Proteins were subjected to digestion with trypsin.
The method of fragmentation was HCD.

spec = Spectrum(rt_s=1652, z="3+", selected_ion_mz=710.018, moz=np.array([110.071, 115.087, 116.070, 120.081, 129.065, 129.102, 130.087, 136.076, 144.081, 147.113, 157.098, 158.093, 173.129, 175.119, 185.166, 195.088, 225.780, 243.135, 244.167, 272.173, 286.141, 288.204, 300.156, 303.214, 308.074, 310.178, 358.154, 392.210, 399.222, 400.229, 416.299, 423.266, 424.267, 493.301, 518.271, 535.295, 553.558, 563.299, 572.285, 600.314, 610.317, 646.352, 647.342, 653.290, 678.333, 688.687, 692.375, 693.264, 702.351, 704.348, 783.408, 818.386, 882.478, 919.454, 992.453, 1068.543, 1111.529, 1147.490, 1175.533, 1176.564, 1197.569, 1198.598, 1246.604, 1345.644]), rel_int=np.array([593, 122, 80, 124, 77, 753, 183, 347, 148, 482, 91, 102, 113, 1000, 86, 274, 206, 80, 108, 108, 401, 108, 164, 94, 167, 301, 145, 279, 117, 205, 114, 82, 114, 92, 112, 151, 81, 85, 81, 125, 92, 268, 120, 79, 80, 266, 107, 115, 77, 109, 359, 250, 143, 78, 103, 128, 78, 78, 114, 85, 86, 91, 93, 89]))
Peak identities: 175.119 [y1 +R], 303.214 [y2 +K], 416.299 [y3 +L], 646.352 [y5 +DD], 783.408 [y6 +H], 392.210 [y6^2], 882.478 [y7 +V], 1068.543 [y9 +DA], 1197.569 [y10 +E], 818.386 [b7], 1175.533 [b10 +LED], 1345.644 [b12 +AV], 158.093 [y1-NH3], 688.687 [prec-CH4SO^3], 704.348 [prec-NH3^3], 286.141 [int(DAV)], 110.071 [immonium H]
Proposed peptide: RGM(+15.99)SQLELEDAVHDDLKR (very strong)
Elemental formula: C87H146N28O32S
Theoretical neutral mass: 2127.0379 Da
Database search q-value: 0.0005
Observed mass: 2127.032 Da
Order taken from the database: R1-E7